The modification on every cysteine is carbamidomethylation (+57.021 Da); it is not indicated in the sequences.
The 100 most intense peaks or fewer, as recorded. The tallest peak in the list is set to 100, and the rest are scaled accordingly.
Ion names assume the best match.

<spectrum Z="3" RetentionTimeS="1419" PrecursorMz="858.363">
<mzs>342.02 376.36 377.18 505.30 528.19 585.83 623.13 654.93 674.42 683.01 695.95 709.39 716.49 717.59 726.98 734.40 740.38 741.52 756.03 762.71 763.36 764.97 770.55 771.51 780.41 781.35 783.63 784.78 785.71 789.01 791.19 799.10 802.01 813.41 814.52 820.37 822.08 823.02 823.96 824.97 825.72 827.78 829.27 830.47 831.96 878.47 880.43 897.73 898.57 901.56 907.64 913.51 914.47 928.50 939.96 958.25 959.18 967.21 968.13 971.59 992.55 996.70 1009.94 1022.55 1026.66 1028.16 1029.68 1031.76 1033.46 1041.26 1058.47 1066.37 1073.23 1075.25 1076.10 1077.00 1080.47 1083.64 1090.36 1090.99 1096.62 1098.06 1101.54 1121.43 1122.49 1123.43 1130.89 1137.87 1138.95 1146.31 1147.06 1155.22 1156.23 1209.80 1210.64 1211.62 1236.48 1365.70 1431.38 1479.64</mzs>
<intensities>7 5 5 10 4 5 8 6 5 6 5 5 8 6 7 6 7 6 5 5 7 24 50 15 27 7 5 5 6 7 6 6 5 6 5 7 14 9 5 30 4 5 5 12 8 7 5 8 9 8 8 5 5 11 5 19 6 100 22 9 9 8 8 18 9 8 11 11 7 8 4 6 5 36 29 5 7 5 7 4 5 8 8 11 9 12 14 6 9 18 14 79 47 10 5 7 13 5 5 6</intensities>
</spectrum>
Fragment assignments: 376.36 y3, 505.30 y4, 780.41 y6, 1121.43 y9, 1236.48 y10, 683.01 y11++, 1479.64 y12, 740.38 y12++, 967.21 y16++, 1031.76 y17++, 1075.25 y18++, 1155.22 y19++, 770.55 y19+++, 824.97 y20+++, 726.98 b12++, 897.73 b15++, 763.36 y6-NH3, 1022.55 y17-H2O++, 623.13 b5-H2O, 781.35 y6 iso1, 1122.49 y9 iso1
Putative peptide: TYCSEPEKVDKDN(-17.03)EDFQESNR [low]; else TYCSEPEKVDKDNEDFQ(-17.03)ESNR [very low]; else TYCSEPEKVDKDNEDFQESN(-17.03)R [very low]
The peaks do not settle the modification site.

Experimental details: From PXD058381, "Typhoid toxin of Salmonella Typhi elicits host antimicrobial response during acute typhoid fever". organism=Homo sapiens. Conditions of this sample: material: blood plasma, immunodepleted of 14 abundant proteins. Digestion was done with trypsin. Spectra were recorded on LTQ Orbitrap Elite using CID fragmentation. MS2 resolution: low (0.5 m/z tolerance).